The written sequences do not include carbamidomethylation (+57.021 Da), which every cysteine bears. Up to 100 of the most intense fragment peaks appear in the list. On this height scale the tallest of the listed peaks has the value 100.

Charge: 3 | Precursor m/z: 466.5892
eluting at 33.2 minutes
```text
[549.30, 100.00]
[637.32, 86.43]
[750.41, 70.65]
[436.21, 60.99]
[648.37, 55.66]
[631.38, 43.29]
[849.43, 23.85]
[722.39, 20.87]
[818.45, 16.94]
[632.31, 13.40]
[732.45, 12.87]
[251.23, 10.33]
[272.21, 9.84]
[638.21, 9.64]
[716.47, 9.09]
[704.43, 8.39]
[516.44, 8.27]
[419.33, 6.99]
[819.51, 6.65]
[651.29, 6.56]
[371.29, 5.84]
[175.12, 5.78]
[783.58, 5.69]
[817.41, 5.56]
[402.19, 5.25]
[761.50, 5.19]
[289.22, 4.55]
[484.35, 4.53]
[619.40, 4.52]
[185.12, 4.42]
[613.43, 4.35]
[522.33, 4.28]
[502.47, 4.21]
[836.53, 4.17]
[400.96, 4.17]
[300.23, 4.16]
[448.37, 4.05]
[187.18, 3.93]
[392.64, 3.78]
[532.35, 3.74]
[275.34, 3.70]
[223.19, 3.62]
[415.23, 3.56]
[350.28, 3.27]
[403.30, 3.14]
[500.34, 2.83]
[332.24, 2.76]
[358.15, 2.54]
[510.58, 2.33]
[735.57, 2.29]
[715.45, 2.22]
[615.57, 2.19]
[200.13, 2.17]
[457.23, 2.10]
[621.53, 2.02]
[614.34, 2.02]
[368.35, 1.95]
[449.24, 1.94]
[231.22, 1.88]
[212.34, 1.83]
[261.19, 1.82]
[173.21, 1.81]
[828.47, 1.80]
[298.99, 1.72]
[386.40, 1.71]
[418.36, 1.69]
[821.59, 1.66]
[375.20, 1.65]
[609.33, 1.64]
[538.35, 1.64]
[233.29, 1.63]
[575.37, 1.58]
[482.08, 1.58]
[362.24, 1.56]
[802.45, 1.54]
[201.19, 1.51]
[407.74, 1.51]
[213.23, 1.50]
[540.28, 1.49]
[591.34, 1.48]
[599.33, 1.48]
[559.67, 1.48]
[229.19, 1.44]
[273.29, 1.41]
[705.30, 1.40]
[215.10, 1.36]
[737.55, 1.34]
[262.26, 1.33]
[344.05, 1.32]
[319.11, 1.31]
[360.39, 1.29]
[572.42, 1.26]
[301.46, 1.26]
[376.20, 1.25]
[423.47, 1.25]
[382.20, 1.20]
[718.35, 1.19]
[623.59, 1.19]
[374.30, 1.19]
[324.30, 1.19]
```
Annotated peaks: y1 = 175.12 | y2 = 289.22 | y3 = 436.21 | y4 = 549.30 | y5 = 648.37 | y6 = 761.50 | b2 = 251.23 | b3 = 350.28 | b5 = 522.33 | b6 = 637.32 | b7 = 750.41 | b8 = 849.43 | y2-NH3 = 272.21 | b3-H2O = 332.24 | b7-H2O = 732.45 | a2 = 223.19 | a7 = 722.39 | b6 isotope = 638.21
Rank 1: HLVDGDIVIFNR
Est. probability: 99%
Cleavages seen: 9 of 11
Observed mass: 1396.746 Da
Stretches of unproven order: H1-L2, D4-G5

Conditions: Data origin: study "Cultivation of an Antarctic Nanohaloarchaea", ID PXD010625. Sample details: run type: fraction series; organism: Candidatus Nanohaloarchaeum antarcticus with Halorubrum lacusprofundi (enrichment co-culture); material: cells (whole cell protein extract); extract: SDS-PAGE gel slice, in-gel trypsin digest; fraction: gel slice 95-175 kDa. Proteins were subjected to digestion with trypsin. Analysis was carried out on Orbitrap Fusion Lumos. Low-resolution MS/MS; allow 0.5 m/z on fragment masses.